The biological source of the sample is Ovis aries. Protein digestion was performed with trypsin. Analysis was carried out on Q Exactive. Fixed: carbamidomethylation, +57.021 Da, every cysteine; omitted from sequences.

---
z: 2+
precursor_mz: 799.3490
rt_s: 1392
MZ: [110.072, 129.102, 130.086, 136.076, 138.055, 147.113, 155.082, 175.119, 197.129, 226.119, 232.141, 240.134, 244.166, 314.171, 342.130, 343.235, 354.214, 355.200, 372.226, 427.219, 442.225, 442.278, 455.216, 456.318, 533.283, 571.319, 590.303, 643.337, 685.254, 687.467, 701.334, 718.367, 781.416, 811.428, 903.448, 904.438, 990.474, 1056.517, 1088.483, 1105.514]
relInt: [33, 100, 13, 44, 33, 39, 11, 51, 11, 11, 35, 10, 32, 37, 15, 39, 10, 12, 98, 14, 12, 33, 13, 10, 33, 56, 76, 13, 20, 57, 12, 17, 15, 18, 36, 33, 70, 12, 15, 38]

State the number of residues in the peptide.
A total of 16 residues.

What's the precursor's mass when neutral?
With 1.00728 as the proton mass, (m/z − 1.00728) × 2 = 1596.683 Da.

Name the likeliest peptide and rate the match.
YGGSQDSGQQGPGFGR
Reliability: 0.90

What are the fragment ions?
590.303 = y6+ | 990.474 = y10+ | 175.119 = y1+ | 136.076 = Imm-Y | 1105.514 = y11+ | 903.448 = y9+ | 232.141 = y2+ | 533.283 = y5+ | 718.367 = y7+ | 1088.483 = y11-NH3+ | 701.334 = y7-NH3+

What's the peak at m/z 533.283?
For m/z 533.283, the assignment is y5+: the last 5 residues (PGFGR), charge 1+.